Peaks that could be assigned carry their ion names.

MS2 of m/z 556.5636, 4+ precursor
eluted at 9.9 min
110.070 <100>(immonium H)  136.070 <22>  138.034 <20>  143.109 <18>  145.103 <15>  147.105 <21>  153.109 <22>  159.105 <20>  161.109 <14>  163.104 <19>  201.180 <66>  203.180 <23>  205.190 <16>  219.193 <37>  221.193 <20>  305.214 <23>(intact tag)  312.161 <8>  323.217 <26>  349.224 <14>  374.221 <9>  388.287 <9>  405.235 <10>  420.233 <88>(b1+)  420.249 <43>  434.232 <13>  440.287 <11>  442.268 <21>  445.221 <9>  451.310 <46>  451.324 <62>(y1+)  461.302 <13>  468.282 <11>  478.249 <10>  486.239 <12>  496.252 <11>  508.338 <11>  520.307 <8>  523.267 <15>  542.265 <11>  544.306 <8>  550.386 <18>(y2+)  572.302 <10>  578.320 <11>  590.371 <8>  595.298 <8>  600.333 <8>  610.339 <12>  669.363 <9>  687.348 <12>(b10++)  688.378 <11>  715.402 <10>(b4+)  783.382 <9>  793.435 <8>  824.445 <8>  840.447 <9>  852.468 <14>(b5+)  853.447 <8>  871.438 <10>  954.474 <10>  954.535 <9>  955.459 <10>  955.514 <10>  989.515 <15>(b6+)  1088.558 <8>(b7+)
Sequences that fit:
1. [+304.2054]-DPPTHHVGIDVNSVK[+304.2054] (secure)
Modifications: an iTRAQ 8-plex tag on the N-terminus and an iTRAQ 8-plex tag on K15
Elemental formula: C84[13C]14H159N27[15N]2O29
Calculated monoisotopic mass: 2222.2269 Da
Explained intensity: 30%
Bonds covered: 8 of 14
Observed mass: 2222.225 Da

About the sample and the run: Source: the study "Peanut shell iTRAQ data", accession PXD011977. Species: Arachis hypogaea. Conditions of this sample: run type: fraction series; material: shell; extract: high-pH reversed-phase peptide fraction; itraq channels: mixed treatment conditions. Protein cleavage by trypsin. Data were collected on TripleTOF 5600.